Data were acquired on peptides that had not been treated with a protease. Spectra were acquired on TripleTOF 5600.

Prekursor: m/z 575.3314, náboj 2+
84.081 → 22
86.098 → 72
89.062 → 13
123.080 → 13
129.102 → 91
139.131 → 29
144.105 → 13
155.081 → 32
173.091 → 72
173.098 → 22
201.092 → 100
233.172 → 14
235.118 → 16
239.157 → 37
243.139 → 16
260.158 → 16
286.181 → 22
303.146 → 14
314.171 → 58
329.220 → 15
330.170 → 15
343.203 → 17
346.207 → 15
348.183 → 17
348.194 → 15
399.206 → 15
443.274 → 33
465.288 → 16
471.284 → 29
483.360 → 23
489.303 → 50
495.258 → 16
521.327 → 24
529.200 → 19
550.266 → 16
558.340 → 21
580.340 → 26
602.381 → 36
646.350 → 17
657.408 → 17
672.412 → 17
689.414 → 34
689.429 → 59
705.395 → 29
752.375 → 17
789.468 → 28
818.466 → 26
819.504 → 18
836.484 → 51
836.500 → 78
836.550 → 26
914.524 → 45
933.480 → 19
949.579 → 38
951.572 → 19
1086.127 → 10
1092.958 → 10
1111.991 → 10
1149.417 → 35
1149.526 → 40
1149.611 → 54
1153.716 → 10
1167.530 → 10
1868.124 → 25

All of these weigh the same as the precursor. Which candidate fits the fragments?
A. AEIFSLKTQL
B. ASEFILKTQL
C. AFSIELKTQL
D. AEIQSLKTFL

The peptide is AEIFSLKTQL (A). b and y ions matched in the spectrum: 7 for A, 3 for B, 3 for C and 3 for D.

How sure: 99%
Annotation:
- imm(K-NH3), 84.081
- imm(L/I), 86.098
- a2, 173.091
- y2, 260.158
- a3, 286.181
- b3, 314.171
- y3-H2O, 343.203
- y4-H2O, 471.284
- y4, 489.303
- y5, 602.381
- y6, 689.414
- y7-H2O, 818.466
- y7, 836.484
- y8, 949.579